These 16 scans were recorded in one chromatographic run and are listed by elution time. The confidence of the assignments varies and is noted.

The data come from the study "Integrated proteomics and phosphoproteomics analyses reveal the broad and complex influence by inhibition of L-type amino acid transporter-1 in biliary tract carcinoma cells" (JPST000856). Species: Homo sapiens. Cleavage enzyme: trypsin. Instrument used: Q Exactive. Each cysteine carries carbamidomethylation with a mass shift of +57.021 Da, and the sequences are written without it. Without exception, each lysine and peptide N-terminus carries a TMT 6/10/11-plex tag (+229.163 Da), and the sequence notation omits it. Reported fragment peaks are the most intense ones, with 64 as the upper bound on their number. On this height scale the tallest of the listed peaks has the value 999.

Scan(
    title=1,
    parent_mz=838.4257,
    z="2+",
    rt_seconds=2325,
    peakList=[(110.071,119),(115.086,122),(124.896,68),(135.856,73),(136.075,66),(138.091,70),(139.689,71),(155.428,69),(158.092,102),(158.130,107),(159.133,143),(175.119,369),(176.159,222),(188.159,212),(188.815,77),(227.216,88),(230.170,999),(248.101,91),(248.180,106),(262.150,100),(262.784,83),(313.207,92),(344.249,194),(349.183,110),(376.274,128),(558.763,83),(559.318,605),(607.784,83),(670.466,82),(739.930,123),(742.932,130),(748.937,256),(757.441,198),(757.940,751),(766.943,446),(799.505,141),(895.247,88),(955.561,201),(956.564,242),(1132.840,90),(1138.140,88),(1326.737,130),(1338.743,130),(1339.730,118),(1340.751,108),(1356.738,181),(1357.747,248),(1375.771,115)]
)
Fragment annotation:
158.092,y1-NH3
175.119,y1
230.170,intact tag
262.150,y2
349.183,y3
559.318,y5
670.466,b2-CH4SO
799.505,b3-CH4SO
Matches: {"M[Oxidation]KESS[Phospho]PLSSR": "80%", "M[Oxidation]KES[Phospho]SPLSSR": "5%"}
The peaks do not settle the modification site.
Measured neutral mass: 1674.837 Da

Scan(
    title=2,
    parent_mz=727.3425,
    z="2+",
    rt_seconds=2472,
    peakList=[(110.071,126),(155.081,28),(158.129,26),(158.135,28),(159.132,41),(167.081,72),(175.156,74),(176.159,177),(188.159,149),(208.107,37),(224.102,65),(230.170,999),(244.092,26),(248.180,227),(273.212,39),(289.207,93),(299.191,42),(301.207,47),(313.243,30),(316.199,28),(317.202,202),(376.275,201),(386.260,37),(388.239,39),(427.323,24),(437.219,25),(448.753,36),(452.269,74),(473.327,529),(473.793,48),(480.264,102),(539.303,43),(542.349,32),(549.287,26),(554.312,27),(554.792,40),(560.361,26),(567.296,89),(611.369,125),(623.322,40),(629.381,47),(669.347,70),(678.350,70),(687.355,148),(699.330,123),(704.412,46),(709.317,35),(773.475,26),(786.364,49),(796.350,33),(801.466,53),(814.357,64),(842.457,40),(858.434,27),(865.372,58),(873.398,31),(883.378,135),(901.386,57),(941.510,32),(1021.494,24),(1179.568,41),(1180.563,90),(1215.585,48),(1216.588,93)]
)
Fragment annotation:
230.170,intact tag
289.207,a1
317.202,b1
376.275,y1
452.269,a2
473.327,y2
480.264,b2
539.303,a3
542.349,y3-H3PO4
549.287,b3-H2O
567.296,b3
629.381,y4-H3PO4
678.350,prec-H3PO4^2+
709.317,b4-H2O
786.364,a5
796.350,b5-H2O
814.357,b5
883.378,b6-H3PO4
Matches: {"SYSCSS[Phospho]PK": "80%", "SYSCS[Phospho]SPK": "20%"}
The peaks do not settle the modification site.
Measured neutral mass: 1452.670 Da

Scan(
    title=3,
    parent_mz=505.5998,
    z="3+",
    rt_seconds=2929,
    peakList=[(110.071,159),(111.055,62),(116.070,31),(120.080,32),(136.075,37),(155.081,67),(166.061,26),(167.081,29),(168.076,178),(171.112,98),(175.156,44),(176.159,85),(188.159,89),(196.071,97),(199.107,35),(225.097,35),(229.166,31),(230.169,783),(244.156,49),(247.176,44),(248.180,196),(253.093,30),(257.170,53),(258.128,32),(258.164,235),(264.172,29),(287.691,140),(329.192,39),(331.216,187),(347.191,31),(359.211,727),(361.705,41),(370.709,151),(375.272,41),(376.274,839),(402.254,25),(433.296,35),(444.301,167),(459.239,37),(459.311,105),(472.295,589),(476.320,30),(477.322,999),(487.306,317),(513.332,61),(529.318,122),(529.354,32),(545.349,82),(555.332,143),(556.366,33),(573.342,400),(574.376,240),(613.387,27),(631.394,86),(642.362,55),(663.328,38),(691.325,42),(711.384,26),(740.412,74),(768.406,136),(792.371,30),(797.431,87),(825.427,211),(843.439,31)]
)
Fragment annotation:
155.081,int(GP)
171.112,int(PT-CO)
199.107,int(PT)
230.169,intact tag
287.691,y3^2+
331.216,a1
359.211,b1
376.274,y1
444.301,a2
459.311,y2-H2O
472.295,b2
477.322,y2
545.349,a3
555.332,b3-H2O
556.366,y3-H2O
573.342,b3
574.376,y3
613.387,y4-H2O
631.394,y4
642.362,b4-H2O
843.439,b7-H3PO4
Matches: {"ELTSS[Phospho]GGPTK": "65%", "ELTS[Phospho]SGGPTK": "30%"}
The peaks do not settle the modification site.
Measured neutral mass: 1513.778 Da

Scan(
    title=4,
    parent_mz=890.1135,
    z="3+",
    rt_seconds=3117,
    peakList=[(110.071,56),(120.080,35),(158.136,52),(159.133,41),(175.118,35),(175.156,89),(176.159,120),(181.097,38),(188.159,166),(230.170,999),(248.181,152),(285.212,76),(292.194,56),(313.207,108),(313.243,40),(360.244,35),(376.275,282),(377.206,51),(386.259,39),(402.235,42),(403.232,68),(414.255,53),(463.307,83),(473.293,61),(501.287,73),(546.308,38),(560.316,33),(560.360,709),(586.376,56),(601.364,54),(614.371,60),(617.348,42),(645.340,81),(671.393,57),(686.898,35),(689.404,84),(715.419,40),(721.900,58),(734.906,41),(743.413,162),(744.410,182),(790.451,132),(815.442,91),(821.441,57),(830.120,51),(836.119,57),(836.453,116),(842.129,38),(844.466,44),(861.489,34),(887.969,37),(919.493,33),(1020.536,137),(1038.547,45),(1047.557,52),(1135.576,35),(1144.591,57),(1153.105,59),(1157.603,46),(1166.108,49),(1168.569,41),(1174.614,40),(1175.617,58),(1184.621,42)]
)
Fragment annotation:
230.170,intact tag
376.275,y1
377.206,b1
414.255,b2-CH4SO
463.307,y2
560.360,y3
671.393,y4-H2O
689.404,y4
790.451,y5
919.493,y6
1020.536,y7
1135.576,y8
Matches: {"M[Oxidation]TS[Phospho]LETKTSDTETEPSK": "35%", "M[Oxidation]T[Phospho]SLETKTSDTETEPSK": "25%", "M[Oxidation]TSLETKTS[Phospho]DTETEPSK": "15%", "M[Oxidation]TSLET[Phospho]KTSDTETEPSK": "10%", "something unlisted": "15%"}
The peaks do not settle the modification site.
Measured neutral mass: 2667.319 Da

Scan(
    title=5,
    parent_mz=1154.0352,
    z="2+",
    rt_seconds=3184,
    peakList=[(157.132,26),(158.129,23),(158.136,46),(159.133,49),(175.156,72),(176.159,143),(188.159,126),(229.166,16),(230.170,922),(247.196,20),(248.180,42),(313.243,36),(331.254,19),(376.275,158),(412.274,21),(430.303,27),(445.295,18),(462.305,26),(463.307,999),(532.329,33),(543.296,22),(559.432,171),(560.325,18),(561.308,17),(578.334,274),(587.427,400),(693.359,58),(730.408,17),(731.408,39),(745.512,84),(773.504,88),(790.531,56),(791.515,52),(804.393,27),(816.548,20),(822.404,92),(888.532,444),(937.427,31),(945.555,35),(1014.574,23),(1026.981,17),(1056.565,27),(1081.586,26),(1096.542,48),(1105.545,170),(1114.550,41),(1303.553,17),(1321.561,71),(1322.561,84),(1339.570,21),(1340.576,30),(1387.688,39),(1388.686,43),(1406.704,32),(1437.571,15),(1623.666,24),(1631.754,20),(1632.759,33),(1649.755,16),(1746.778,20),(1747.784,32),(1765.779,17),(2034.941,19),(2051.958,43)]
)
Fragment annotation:
230.170,intact tag
376.275,y1
445.295,y2-H2O
463.307,y2
559.432,a1
560.325,y3-H2O
561.308,y3-NH3
578.334,y3
587.427,b1
1631.754,b8-H3PO4
1632.759,b8-H3PO4 iso1
1746.778,b9-H3PO4
1747.784,b9-H3PO4 iso1
Matches: {"KYDY[Phospho]YYNT[Phospho]DSK": "30%", "KYDYYY[Phospho]NT[Phospho]DSK": "25%", "KYDYY[Phospho]YNT[Phospho]DSK": "25%", "something unlisted": "20%"}
The peaks do not settle the modification site.
Measured neutral mass: 2306.056 Da

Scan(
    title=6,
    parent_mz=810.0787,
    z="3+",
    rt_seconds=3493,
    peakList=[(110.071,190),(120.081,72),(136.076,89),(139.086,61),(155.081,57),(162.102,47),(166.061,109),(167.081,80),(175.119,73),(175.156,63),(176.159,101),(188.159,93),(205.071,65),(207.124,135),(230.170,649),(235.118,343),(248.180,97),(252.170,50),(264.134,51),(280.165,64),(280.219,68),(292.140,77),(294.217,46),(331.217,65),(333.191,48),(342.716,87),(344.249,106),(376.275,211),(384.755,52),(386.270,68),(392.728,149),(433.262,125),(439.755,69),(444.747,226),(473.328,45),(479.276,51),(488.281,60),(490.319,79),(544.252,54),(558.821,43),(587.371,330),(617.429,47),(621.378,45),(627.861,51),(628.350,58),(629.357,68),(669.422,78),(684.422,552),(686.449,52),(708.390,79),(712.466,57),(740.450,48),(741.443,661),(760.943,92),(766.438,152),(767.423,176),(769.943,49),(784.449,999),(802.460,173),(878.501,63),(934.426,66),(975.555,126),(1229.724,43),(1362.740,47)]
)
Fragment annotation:
110.071,imm(H)
155.081,int(GP)
207.124,int(PH-CO)
230.170,intact tag
235.118,int(PH)
292.140,int(PHG)
342.716,y4^2+
376.275,y1
386.270,b1
392.728,b5-H3PO4^2+
439.755,y6^2+
488.281,y7^2+
490.319,y2
587.371,y3
627.861,y10-H3PO4^2+
669.422,b4-H3PO4
684.422,y4
741.443,y5
784.449,b5-H3PO4
878.501,y6
975.555,y7
Matches: {"RTLS[Phospho]DPPS[Phospho]PLPHGPPNK": "85%", "RT[Phospho]LSDPPS[Phospho]PLPHGPPNK": "15%"}
The peaks do not settle the modification site.
Mods: phosphorylation on S4 and phosphorylation on S8
Elemental formula: C96[13C]8H170N26[15N]2O34P2
Monoisotopic mass: 2427.2119 Da
Measured neutral mass: 2427.214 Da

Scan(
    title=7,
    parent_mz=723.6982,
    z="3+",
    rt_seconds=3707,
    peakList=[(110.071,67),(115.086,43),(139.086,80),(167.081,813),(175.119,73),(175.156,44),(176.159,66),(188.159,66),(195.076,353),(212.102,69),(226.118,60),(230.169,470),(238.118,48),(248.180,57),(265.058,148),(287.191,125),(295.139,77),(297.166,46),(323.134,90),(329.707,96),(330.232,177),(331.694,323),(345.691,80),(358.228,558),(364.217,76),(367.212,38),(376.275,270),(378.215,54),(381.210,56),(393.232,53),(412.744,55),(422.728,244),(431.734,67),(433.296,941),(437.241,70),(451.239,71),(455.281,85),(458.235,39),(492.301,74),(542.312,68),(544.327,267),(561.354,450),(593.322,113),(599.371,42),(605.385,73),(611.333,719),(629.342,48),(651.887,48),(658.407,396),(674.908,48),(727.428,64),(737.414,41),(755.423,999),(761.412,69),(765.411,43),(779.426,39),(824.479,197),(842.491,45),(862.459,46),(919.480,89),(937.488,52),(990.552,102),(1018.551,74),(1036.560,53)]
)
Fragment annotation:
226.118,int(PQ)
230.169,intact tag
265.058,int(S[Phospho]P)
287.191,b1
329.707,y4^2+
330.232,a2
358.228,b2
364.217,y5-H3PO4^2+
376.275,y1
412.744,y6-H3PO4^2+
433.296,y2
455.281,b3
542.312,b4
544.327,y3-NH3
561.354,y3
611.333,b5-H3PO4
658.407,y4
727.428,y5-H3PO4
779.426,b7-H3PO4
824.479,y6-H3PO4
937.488,b9-H3PO4
1036.560,b10-H3PO4
Matches: {"GAPSS[Phospho]PATGVLPS[Phospho]PQGK": "65%", "GAPSSPAT[Phospho]GVLPS[Phospho]PQGK": "35%"}
The peaks do not settle the modification site.
Measured neutral mass: 2168.073 Da

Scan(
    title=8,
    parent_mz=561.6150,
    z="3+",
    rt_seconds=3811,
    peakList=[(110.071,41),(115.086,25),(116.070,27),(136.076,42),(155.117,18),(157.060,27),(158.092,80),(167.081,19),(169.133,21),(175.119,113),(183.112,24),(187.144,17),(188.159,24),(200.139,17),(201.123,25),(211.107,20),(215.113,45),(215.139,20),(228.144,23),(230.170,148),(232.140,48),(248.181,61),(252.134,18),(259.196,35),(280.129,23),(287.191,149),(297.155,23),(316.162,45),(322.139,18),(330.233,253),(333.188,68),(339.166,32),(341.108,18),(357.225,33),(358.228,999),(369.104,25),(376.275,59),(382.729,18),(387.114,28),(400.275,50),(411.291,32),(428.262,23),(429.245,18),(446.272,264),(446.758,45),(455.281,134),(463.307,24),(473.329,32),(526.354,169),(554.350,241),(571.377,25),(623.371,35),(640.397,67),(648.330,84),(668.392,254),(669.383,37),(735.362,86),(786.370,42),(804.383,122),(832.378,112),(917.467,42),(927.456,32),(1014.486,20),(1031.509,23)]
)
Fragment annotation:
158.092,y1-NH3
175.119,y1
187.144,int(LT-CO)
215.113,y2-NH3
215.139,int(LT)
230.170,intact tag
232.140,y2
259.196,a1
287.191,b1
316.162,y3-NH3
330.233,a2
333.188,y3
358.228,b2
428.262,y4-H2O
429.245,y4-NH3
446.272,y4
455.281,b3
526.354,a4
554.350,b4
640.397,a5
648.330,y6
668.392,b5
735.362,y7
804.383,y8-H3PO4
917.467,y9-H3PO4
1031.509,y10-H3PO4
Matches: {"GAPVNIS[Phospho]SSDLTGR": "95%"}
Mods: phosphorylation on S7
Elemental formula: C64[13C]4H117N19[15N]O27P
Monoisotopic mass: 1681.8239 Da
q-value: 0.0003
Measured neutral mass: 1681.823 Da

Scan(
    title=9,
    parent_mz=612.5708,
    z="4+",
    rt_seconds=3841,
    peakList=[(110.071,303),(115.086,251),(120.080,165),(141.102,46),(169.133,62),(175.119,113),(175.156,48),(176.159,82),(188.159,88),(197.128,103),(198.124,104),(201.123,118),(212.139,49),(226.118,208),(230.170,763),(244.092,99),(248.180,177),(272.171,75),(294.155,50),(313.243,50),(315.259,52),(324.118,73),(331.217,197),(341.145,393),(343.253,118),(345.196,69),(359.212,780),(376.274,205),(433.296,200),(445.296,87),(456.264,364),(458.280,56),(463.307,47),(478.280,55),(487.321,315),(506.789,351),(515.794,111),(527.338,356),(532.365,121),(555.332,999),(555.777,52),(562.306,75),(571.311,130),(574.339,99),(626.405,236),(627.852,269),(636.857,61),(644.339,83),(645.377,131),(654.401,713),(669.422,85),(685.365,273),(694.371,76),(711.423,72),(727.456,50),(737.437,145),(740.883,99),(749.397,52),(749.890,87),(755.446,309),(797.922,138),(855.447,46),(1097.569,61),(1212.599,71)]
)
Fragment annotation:
169.133,int(PV-CO)
197.128,int(PV)
198.124,int(PQ-CO)
201.123,int(VT)
226.118,int(PQ)
230.170,intact tag
244.092,int(QD)
331.217,a1
341.145,int(PQD)
359.212,b1
376.274,y1
445.296,y2-H3PO4
456.264,b2
478.280,y7-H3PO4^2+
506.789,y8-H3PO4^2+
527.338,a3
555.332,b3
555.777,y8^2+
571.311,y9-H3PO4^2+
574.339,y3-H3PO4
626.405,a4
627.852,y10-H3PO4^2+
645.377,y4-H3PO4
654.401,b4
685.365,y11-H3PO4^2+
727.456,a5
737.437,b5-H2O
749.397,y12-H3PO4^2+
755.446,b5
797.922,y13-H3PO4^2+
Matches: {"EPVVTPQDLEGPGRAES[Phospho]K": "99%"}
Mods: phosphorylation on S17
Elemental formula: C97[13C]8H174N25[15N]2O37P
Monoisotopic mass: 2446.2511 Da
Measured neutral mass: 2446.254 Da

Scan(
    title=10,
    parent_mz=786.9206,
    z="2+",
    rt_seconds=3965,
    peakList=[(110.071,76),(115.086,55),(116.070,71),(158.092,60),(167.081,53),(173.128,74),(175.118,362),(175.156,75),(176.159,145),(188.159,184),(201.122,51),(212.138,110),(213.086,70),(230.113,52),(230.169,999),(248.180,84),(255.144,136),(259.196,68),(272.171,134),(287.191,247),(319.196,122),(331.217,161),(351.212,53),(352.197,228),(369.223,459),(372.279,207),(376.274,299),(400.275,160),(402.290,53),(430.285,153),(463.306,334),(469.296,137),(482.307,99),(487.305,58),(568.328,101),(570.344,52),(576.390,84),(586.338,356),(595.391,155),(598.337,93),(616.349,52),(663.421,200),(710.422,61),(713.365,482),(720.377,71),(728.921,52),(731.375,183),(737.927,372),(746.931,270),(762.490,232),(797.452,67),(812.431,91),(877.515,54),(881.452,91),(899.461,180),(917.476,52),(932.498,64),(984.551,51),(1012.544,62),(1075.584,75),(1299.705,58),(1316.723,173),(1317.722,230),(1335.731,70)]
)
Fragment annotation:
230.169,intact tag
259.196,a1
287.191,b1
372.279,a2
376.274,y1
400.275,b2
463.306,y2
469.296,b3-H3PO4
576.390,y3
598.337,b4-H3PO4
663.421,y4
713.365,b5-H3PO4
737.927,prec-H3PO4^2+
762.490,y5
812.431,b6-H3PO4
877.515,y6
899.461,b7-H3PO4
1012.544,b8-H3PO4
1075.584,y8-H3PO4
Matches: {"GLS[Phospho]EDVSISK": "99%"}
Mods: phosphorylation on S3
Elemental formula: C59[13C]8H116N13[15N]2O25P
Monoisotopic mass: 1571.8213 Da
Measured neutral mass: 1571.827 Da

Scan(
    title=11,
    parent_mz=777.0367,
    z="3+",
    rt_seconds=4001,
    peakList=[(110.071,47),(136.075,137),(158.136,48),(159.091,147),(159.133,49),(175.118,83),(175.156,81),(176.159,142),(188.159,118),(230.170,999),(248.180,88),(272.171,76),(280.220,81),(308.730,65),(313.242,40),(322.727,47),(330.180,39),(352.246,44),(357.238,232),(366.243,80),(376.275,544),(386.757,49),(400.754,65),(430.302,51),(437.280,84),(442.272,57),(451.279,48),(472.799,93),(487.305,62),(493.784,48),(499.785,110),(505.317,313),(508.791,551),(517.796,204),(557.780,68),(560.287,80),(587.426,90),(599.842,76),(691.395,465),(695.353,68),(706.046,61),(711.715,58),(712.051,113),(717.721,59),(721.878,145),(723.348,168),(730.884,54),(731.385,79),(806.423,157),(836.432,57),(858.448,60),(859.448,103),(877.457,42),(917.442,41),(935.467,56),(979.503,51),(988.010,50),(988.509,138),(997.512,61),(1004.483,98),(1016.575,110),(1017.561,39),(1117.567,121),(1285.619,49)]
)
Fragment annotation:
159.091,imm(W)
230.170,intact tag
322.727,b2^2+
357.238,b3-H3PO4^2+
376.275,y1
400.754,b4-H3PO4^2+
451.279,b5-H3PO4^2+
487.305,y2-H2O
505.317,y2
508.791,b6-H3PO4^2+
557.780,b6^2+
587.426,b1
691.395,y3
806.423,y4
935.467,y5
1004.483,y6-H3PO4
1016.575,b6-H3PO4
1117.567,y7-H3PO4
Matches: {"KGS[Phospho]STDIS[Phospho]EDWEK": "65%", "KGSS[Phospho]TDIS[Phospho]EDWEK": "30%"}
The peaks do not settle the modification site.
Measured neutral mass: 2328.088 Da

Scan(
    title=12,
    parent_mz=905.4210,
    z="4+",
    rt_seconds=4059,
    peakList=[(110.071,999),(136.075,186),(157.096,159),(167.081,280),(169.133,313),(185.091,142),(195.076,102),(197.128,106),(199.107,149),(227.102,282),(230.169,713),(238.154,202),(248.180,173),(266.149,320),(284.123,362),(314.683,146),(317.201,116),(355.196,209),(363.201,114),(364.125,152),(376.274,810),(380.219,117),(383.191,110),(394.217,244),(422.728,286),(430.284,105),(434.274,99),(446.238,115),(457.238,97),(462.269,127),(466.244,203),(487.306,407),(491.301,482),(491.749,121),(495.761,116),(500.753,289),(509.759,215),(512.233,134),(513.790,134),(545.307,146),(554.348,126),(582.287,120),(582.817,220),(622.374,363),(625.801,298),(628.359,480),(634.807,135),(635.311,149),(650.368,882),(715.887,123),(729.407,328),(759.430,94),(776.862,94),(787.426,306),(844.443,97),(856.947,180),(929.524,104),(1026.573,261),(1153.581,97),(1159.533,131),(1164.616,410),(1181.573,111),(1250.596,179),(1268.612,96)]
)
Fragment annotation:
110.071,imm(H)
136.075,imm(Y)
157.096,int(GV)
167.081,int(SP-H2O)
169.133,int(PV-CO)
185.091,int(SP)
197.128,int(PV)
199.107,int(PE-CO)
227.102,int(PE)
230.169,intact tag
284.123,int(PEG)
314.683,y3^2+
317.201,b1
364.125,int(PVS[Phospho])
376.274,y1
383.191,int(PEGV)
394.217,b5^2+
422.728,b6^2+
430.284,b2
457.238,b7-H2O^2+
466.244,b7^2+
487.306,b3
491.301,y2
500.753,b8-H2O^2+
509.759,b8^2+
512.233,int(PEGVE)
513.790,y7^2+
582.287,b9-H2O^2+
622.374,a4
625.801,b10-H2O^2+
628.359,y3
634.807,b10^2+
635.311,b10^2+ iso1
650.368,b4
729.407,y4
759.430,a5
787.426,b5
844.443,b6
929.524,y6
1026.573,y7
1153.581,a9
1181.573,b9
1250.596,b10-H2O
1268.612,b10
Matches: {"SLGYHGSSYSPEGVEPVS[Phospho]PVSS[Phospho]PSLTHDK": "30%", "SLGYHGSSYS[Phospho]PEGVEPVS[Phospho]PVSSPSLTHDK": "20%", "SLGYHGSSYS[Phospho]PEGVEPVSPVSS[Phospho]PSLTHDK": "15%", "SLGYHGSSYSPEGVEPVS[Phospho]PVS[Phospho]SPSLTHDK": "10%", "something unlisted": "25%"}
The peaks do not settle the modification site.
Measured neutral mass: 3617.655 Da

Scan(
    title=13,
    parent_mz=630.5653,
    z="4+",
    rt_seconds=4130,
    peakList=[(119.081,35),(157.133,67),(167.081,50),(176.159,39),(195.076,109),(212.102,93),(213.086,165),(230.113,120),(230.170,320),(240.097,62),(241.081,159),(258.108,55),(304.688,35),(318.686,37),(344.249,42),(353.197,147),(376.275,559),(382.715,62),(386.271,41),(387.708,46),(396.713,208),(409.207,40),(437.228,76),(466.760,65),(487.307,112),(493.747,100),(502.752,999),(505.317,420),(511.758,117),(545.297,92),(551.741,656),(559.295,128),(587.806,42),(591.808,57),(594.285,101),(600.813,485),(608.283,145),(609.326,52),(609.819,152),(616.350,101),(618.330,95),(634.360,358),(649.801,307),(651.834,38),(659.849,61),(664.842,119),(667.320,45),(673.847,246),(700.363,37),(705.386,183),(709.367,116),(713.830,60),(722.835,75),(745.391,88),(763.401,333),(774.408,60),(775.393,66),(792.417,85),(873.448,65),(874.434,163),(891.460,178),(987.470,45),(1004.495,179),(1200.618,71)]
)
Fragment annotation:
212.102,int(TQ-H2O)
213.086,int(PD)
230.113,int(TQ)
230.170,intact tag
240.097,int(QE-H2O)
258.108,int(QE)
318.686,b3^2+
353.197,b4-H3PO4^2+
376.275,y1
386.271,b1
396.713,b5-H3PO4^2+
437.228,y5-H2O^2+
487.307,y2-H2O
502.752,b7-H3PO4^2+
505.317,y2
551.741,b7^2+
559.295,b8-H3PO4^2+
608.283,b8^2+
609.819,b9-H3PO4^2+
616.350,y3-H2O
634.360,y3
649.801,b9-H2O^2+
673.847,b10-H3PO4^2+
705.386,b4-H3PO4
709.367,b11-H3PO4^2+
713.830,b10-H2O^2+
722.835,b10^2+
745.391,y4-H2O
763.401,y4
792.417,b5-H3PO4
873.448,y5-H2O
874.434,y5-NH3
891.460,y5
1004.495,b7-H3PO4
Matches: {"RSYS[Phospho]SPDITQAIQEEEK": "80%", "RSYSS[Phospho]PDITQAIQEEEK": "15%"}
The peaks do not settle the modification site.
Measured neutral mass: 2518.232 Da

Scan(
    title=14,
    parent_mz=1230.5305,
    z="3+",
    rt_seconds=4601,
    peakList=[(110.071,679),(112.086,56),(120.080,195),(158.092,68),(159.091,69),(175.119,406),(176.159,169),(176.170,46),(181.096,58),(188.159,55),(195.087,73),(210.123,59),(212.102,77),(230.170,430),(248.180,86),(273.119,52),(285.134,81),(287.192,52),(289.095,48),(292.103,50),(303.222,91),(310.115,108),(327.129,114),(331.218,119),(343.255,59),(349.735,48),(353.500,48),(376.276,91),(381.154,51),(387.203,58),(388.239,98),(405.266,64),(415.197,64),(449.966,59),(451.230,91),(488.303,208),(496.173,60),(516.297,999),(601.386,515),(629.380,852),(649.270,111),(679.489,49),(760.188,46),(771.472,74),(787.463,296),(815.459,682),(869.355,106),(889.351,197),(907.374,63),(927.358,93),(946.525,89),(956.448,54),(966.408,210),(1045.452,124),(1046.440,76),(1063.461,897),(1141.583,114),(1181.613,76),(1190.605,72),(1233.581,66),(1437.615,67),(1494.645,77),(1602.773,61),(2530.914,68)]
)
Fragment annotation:
110.071,imm(H)
112.086,imm(R-NH3)
120.080,imm(F)
158.092,y1-NH3
159.091,imm(W)
175.119,y1
181.096,y3^2+
195.087,int(HG)
212.102,int(PN)
230.170,intact tag
273.119,y2-NH3
285.134,int(FH)
289.095,int(GCA)
303.222,a1
310.115,int(HGD)
327.129,int(PND)
331.218,b1
381.154,int(HGDA)
388.239,b2
415.197,y4-NH3
488.303,a3
516.297,b3
601.386,a4
629.380,b4
649.270,y6
787.463,a5
815.459,b5
869.355,y8
956.448,b16^2+
966.408,y9
1045.452,y10-H2O
1046.440,y10-NH3
1063.461,y10
1141.583,b8
1437.615,y14-H3PO4
1494.645,y15-H3PO4
1602.773,b13
Matches: {"TGQIWPNDGEGAFHGDADGSFGT[Phospho]PPGYGCAADR": "80%", "TGQIWPNDGEGAFHGDADGS[Phospho]FGTPPGYGCAADR": "15%"}
The peaks do not settle the modification site.
Measured neutral mass: 3688.570 Da

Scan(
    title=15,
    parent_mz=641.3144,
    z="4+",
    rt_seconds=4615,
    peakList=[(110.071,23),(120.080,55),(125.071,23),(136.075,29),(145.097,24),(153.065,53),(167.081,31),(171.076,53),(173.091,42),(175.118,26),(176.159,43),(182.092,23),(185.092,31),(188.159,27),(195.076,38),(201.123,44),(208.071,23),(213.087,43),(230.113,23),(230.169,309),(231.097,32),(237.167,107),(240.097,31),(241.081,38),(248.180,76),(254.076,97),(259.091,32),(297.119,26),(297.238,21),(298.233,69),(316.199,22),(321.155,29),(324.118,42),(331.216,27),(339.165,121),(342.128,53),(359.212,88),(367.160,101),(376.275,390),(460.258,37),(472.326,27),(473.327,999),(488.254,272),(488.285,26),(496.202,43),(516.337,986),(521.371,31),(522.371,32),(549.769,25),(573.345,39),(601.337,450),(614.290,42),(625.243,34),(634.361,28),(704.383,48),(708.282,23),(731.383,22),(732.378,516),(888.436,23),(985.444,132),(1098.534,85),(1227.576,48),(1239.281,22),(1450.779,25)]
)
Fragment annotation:
145.097,int(TA-CO)
173.091,int(TA)
201.123,int(SI)
213.087,int(ET-H2O)
230.113,int(TAG)
230.169,intact tag
231.097,int(ET)
237.167,y2^2+
241.081,int(EE-H2O)
259.091,int(EE)
331.216,a1
359.212,b1
376.275,y1
460.258,a2
473.327,y2
488.254,b2
573.345,a3
601.337,b3
704.383,a4
732.378,b4
888.436,b6-H3PO4
Matches: {"EELMSS[Phospho]DLEETAGSTSIPK": "25%", "EELMSSDLEETAGST[Phospho]SIPK": "20%", "EELMSSDLEETAGS[Phospho]TSIPK": "15%", "EELMSSDLEETAGSTS[Phospho]IPK": "10%", "something unlisted": "30%"}
The peaks do not settle the modification site.
Measured neutral mass: 2561.228 Da

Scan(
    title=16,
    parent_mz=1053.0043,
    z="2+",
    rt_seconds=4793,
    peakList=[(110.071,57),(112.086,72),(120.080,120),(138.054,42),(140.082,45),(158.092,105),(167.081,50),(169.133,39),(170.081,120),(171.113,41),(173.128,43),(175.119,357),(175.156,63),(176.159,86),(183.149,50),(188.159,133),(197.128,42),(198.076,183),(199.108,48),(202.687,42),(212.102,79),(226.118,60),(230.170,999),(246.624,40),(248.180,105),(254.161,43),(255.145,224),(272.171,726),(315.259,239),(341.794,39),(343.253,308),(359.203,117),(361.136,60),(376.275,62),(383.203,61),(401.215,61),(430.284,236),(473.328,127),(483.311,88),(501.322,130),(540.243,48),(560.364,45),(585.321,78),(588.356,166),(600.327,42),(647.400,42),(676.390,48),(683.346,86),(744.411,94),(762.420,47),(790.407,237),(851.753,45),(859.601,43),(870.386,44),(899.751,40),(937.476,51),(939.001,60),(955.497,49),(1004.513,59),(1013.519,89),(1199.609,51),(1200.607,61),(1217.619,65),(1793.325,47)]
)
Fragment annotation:
112.086,imm(R-NH3)
120.080,imm(F)
158.092,y1-NH3
175.119,y1
230.170,intact tag
254.161,y2-H2O
255.145,y2-NH3
272.171,y2
315.259,a1
343.253,b1
383.203,y3-H2O
401.215,y3
430.284,b2
473.328,a3
483.311,b3-H2O
501.322,b3
588.356,b4
744.411,b6-H2O
762.420,b6
790.407,y6
1217.619,b11-H3PO4
Matches: {"LSASSSIS[Phospho]SADLFEEPR": "50%", "LSASSSISS[Phospho]ADLFEEPR": "35%", "LSASS[Phospho]SISSADLFEEPR": "10%", "LSASSS[Phospho]ISSADLFEEPR": "5%"}
The peaks do not settle the modification site.
Measured neutral mass: 2103.994 Da